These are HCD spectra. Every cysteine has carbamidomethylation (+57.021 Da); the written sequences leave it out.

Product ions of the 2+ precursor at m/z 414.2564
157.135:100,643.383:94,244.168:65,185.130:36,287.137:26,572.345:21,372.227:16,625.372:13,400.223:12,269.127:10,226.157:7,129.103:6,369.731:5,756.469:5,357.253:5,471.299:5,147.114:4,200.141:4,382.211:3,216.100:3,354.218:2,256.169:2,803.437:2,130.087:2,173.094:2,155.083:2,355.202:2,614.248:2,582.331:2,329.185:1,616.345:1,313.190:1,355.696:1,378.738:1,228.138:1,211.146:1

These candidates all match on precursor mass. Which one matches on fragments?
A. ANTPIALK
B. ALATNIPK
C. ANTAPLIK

ALATNIPK, choice B.

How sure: near certain
Peak identities: 129.103 (y1-H2O); 130.087 (y1-NH3); 147.114 (y1); 155.083 (AT-H2O internal); 157.135 (a2); 173.094 (AT internal); 185.130 (b2); 200.141 (NI-CO internal); 211.146 (IP internal); 216.100 (TN internal); 226.157 (y2-H2O); 228.138 (NI internal); 244.168 (y2); 256.169 (b3); 269.127 (ATN-H2O internal); 287.137 (ATN internal); 313.190 (y6-H2O++); 329.185 (TNI internal); 357.253 (y3); 369.731 (y7-H2O++); 378.738 (y7++); 400.223 (LATN internal); 471.299 (y4); 572.345 (y5); 625.372 (y6-H2O); 643.383 (y6); 756.469 (y7)